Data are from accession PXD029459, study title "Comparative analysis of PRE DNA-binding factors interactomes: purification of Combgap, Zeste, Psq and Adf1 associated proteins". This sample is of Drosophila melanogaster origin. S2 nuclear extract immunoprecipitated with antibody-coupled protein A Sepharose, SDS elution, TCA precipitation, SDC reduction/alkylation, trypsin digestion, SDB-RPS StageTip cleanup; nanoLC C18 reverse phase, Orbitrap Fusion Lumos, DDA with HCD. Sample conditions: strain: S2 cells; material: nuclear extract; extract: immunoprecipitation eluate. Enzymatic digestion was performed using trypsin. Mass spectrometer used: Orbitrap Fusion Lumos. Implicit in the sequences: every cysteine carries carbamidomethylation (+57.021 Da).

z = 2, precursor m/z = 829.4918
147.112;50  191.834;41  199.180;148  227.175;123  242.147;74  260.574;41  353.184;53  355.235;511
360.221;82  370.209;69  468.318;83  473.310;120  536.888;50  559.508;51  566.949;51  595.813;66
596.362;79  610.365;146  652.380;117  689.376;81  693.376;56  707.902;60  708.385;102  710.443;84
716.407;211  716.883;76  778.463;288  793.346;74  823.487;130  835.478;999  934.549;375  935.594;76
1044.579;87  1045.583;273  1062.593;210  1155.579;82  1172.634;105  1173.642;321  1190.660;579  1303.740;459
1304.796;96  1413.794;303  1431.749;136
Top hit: IIQIQQVGPAHLNVK
Assignment confidence: high
Modifications: none | Monoisotopic mass: 1656.9675 Da | Precursor mass error: +0.9 ppm | Share of listed intensity explained: 74% | Cleavages seen: 11 of 14 | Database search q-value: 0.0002 | Organism: Drosophila melanogaster | Neutral mass: 1656.969 Da | Order not shown by the fragments: P9-A10, N13-V14
Fragment ions: 147.112 is y1 | 199.180 is a2 | 227.175 is b2 | 355.235 is b3 | 360.221 is y3 | 370.209 is int. QIQ | 468.318 is b4 | 473.310 is y4 | 610.365 is y5 | 652.380 is y12^2 | 707.902 is y13-17^2 | 716.407 is y13^2 | 778.463 is y7 | 823.487 is b7 | 835.478 is y8 | 934.549 is y9 | 1045.583 is y10-17 | 1062.593 is y10 | 1173.642 is y11-17 | 1190.660 is y11 | 1303.740 is y12